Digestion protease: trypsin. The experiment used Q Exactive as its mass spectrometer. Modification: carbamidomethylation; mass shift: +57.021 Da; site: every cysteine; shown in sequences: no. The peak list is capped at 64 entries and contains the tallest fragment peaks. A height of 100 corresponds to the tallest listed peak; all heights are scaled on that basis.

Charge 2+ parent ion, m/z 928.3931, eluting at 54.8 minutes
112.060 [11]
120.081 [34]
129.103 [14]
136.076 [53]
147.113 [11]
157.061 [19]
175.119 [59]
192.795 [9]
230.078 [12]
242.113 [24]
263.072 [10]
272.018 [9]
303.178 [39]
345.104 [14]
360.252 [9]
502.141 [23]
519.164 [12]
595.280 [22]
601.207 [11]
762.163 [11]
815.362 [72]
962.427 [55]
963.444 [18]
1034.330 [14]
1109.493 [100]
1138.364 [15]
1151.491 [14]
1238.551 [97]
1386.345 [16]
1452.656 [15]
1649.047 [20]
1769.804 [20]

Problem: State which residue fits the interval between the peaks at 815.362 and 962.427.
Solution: A gap of 147.065 fits phenylalanine (F), residue mass 147.068.

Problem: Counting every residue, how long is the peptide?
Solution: It contains 16 residues.

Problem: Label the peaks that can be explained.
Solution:
m/z 120.081: Imm-F
m/z 136.076: Imm-Y
m/z 157.061: b2-H2O
m/z 175.119: y1
m/z 230.078: internal DN
m/z 303.178: y3
m/z 345.104: internal DDN
m/z 502.141: b5-NH3
m/z 519.164: b5
m/z 595.280: y5
m/z 601.207: b6-NH3
m/z 815.362: y7
m/z 962.427: y8
m/z 1109.493: y9
m/z 1238.551: y10

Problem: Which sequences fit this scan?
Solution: SSDDNVEFFGYYEGAR, 99%

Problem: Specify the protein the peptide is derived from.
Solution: HAMP domain-containing protein (TPE_0358, S6A7X7, Treponema pedis), residues 1204 to 1219.

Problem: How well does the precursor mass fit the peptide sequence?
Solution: Calc. m/z 928.3921, error +1.1 ppm.

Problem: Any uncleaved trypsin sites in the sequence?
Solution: Missed sites: 0.

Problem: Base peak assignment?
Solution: The signal at m/z 1109.493 corresponds to y9, namely the last 9 residues (FFGYYEGAR), charge 1+.